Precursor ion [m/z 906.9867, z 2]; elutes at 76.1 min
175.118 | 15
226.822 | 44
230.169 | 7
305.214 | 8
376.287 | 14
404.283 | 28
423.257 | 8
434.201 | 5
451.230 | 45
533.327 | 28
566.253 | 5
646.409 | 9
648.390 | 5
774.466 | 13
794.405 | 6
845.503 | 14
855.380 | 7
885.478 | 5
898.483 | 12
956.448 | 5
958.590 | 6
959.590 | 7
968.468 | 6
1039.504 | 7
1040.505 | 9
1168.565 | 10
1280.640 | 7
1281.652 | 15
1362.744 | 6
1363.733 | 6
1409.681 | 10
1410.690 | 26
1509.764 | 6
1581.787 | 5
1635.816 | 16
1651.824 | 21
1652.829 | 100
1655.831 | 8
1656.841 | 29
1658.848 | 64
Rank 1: [+304.2071]-VELQALTTSDFER
Estimated confidence: 99%
Other contenders: none close
Mods: a TMTpro tag on the N-terminus; Calculated mass: 1811.9590 Da; Error: -0.1 ppm; Share of listed intensity explained: 38%; Bonds covered: 9 of 12; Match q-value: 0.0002
Peak assignments:
| m/z | ion |
|---|---|
| 175.12 | y1 |
| 305.21 | whole tag |
| 376.29 | a1 |
| 404.28 | b1 |
| 434.20 | y3-NH3 |
| 451.23 | y3 |
| 533.33 | b2 |
| 566.25 | y4 |
| 646.41 | b3 |
| 774.47 | b4 |
| 845.50 | b5 |
| 855.38 | y7 |
| 898.48 | precursor-NH3 2+ |
| 958.59 | b6 |
| 968.47 | y8 |
| 1039.50 | y9 |
| 1280.64 | y11 |
| 1362.74 | b10 |
| 1409.68 | y12 |

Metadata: Digest: trypsin. Acquired on Orbitrap Fusion Lumos.